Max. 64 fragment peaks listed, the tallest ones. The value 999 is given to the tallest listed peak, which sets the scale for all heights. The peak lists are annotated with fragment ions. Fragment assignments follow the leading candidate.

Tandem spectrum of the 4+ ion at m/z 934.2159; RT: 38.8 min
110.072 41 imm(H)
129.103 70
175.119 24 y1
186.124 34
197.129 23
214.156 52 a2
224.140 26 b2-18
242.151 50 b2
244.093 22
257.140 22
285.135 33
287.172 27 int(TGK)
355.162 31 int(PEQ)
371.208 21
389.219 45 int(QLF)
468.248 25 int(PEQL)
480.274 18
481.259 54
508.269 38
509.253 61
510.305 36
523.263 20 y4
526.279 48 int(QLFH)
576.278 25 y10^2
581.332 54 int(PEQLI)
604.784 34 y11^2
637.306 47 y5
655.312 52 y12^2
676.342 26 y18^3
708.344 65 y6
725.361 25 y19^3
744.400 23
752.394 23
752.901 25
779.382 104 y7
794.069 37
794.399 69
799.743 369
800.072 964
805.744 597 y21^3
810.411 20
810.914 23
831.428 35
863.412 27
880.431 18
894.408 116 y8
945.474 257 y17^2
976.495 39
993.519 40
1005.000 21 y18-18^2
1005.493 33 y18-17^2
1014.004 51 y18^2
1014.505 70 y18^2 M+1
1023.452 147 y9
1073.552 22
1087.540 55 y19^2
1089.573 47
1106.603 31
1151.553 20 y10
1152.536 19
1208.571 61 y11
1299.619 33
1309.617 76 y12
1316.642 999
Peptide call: [+43.0058]-VVDEVRTGTYRQLFHPEQLITGKEDAANNYAR (prob. 90%)
Modifications: carbamylation on the N-terminus | Share of listed intensity explained: 41% | Bonds covered: 15 of 31 | Measured neutral mass: 3732.834 Da | Order not fixed by the main ion series: V1-V2, D3-R11, Q12-L13, P16-I20, N29-A31

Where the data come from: Species: Homo sapiens. The experiment used HCD for fragmentation.